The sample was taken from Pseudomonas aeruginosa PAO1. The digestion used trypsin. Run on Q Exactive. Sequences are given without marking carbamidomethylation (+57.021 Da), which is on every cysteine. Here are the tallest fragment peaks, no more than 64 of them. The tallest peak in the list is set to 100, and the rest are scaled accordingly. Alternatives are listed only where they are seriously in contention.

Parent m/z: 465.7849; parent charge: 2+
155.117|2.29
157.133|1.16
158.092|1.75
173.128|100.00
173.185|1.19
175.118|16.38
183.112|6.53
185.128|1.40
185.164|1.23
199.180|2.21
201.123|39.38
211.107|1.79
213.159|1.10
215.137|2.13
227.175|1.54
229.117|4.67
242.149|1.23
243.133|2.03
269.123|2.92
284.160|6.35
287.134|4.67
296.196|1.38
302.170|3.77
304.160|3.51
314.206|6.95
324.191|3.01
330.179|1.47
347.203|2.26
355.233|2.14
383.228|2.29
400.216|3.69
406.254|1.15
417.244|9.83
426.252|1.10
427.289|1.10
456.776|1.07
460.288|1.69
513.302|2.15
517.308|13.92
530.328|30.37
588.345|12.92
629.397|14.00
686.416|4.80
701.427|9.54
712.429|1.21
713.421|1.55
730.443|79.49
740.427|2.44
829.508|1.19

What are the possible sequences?
  TVTVLIER: 99%

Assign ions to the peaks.
175.118,y1+
304.160,y2+
417.244,y3+
530.328,y4+
629.397,y5+
730.443,y6+
829.508,y7+
201.123,b2+
302.170,b3+
158.092,y1-NH3+
287.134,y2-NH3+
400.216,y3-NH3+
513.302,y4-NH3+
712.429,y6-H2O+
713.421,y6-NH3+
406.254,y7-H2O++
183.112,b2-H2O+
284.160,b3-H2O+
383.228,b4-H2O+
173.128,a2+
456.776,parent-H2O++
185.164,VL-CO internal
199.180,LI-CO internal
213.159,VL internal
215.137,IE-CO internal
227.175,LI internal
243.133,IE internal
296.196,TVL-H2O internal
314.206,TVL internal
427.289,TVLI internal
Likely also present: EVLAGLTAR (2+, m/z 465.27): b2+ 229.117, y3+ 347.203, y4+ 460.288, y5+ 517.308, y6+ 588.345, y7+ 701.427